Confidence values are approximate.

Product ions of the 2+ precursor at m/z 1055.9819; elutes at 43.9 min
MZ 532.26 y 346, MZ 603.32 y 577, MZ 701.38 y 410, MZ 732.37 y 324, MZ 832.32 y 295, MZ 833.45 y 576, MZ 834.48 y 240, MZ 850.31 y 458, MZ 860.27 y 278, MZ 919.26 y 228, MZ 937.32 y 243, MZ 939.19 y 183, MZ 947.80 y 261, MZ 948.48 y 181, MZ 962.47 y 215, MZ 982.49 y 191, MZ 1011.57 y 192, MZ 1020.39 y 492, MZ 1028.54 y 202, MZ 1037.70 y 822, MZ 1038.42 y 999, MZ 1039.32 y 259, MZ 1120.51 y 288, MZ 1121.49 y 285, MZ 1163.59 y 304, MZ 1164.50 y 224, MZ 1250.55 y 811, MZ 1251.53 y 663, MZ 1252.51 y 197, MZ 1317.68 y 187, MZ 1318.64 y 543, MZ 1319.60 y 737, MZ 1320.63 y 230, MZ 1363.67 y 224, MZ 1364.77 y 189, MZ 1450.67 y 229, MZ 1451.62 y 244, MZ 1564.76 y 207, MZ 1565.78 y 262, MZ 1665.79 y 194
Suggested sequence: SESAATNSLSNSETEAGSVNR 0.65; or SQSAATNSLSNSETEAGSVNR selected as M+1 0.35
Observed mass: 2109.949 Da
Explained peaks (top candidate):
MZ 532.26 y 346 label y5, MZ 603.32 y 577 label y6, MZ 701.38 y 410 label n/a, MZ 732.37 y 324 label y7, MZ 832.32 y 295 label n/a, MZ 833.45 y 576 label y8, MZ 834.48 y 240 label y8 isotope, MZ 850.31 y 458 label n/a, MZ 860.27 y 278 label n/a, MZ 919.26 y 228 label n/a, MZ 937.32 y 243 label n/a, MZ 939.19 y 183 label y19-H2O++, MZ 947.80 y 261 label y19++, MZ 948.48 y 181 label b10, MZ 962.47 y 215 label y9, MZ 982.49 y 191 label n/a, MZ 1011.57 y 192 label n/a, MZ 1020.39 y 492 label n/a, MZ 1028.54 y 202 label n/a, MZ 1037.70 y 822 label n/a, MZ 1038.42 y 999 label n/a, MZ 1039.32 y 259 label n/a, MZ 1120.51 y 288 label n/a, MZ 1121.49 y 285 label n/a, MZ 1163.59 y 304 label y11, MZ 1164.50 y 224 label y11 isotope, MZ 1250.55 y 811 label y12, MZ 1251.53 y 663 label y12 isotope, MZ 1252.51 y 197 label n/a, MZ 1317.68 y 187 label n/a, MZ 1318.64 y 543 label n/a, MZ 1319.60 y 737 label n/a, MZ 1320.63 y 230 label n/a, MZ 1363.67 y 224 label y13, MZ 1364.77 y 189 label y13 isotope, MZ 1450.67 y 229 label y14, MZ 1451.62 y 244 label y14 isotope, MZ 1564.76 y 207 label y15, MZ 1565.78 y 262 label n/a, MZ 1665.79 y 194 label y16

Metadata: The sample was sourced from Magallana gigas. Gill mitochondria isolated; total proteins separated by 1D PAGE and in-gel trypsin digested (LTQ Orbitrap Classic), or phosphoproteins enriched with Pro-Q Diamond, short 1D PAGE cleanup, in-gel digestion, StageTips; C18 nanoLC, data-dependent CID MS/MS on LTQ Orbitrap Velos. Sample details: material: gill mitochondria; extract: phosphoprotein-enriched mitochondrial proteins. Peptides were generated by digestion with trypsin. Fragmentation = CID. Low-resolution MS/MS; allow 0.5 m/z on fragment masses.